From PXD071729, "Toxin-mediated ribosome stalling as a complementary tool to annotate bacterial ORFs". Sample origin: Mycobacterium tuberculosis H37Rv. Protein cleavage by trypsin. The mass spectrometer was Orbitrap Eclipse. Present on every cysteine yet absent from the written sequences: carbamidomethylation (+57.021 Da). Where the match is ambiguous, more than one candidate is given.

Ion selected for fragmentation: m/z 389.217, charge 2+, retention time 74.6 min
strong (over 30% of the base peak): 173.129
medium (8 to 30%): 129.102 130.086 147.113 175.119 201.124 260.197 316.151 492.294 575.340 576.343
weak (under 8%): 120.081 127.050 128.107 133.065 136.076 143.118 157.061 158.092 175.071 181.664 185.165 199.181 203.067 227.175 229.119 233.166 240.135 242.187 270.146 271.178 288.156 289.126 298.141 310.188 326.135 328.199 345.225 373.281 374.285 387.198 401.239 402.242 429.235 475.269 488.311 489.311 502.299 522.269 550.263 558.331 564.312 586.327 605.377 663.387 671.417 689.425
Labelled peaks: {"175.119": "y1+", "345.225": "y3+", "492.294": "y4+", "605.377": "y5+", "158.092": "y1-NH3+", "271.178": "y2-NH3+", "328.199": "y3-NH3+", "475.269": "y4-NH3+", "120.081": "F immonium"}
Sequence: GDIFGLR (confidence 90%)
PTMs: none
Elemental formula: C35H56N10O10
Monoisotopic mass: 776.4181 Da
Explained intensity: 13%
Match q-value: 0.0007
Protein's organism: Mycobacterium tuberculosis
Observed mass: 776.419 Da
Order not fixed by the main ion series: G1-D2, G5-L6
Likely also present: SLSDLLK (2+), giving y1+ 147.113, b2+ 201.124, y2+ 260.197, b3+ 288.156, y3+ 373.281, y4+ 488.311, y5+ 575.340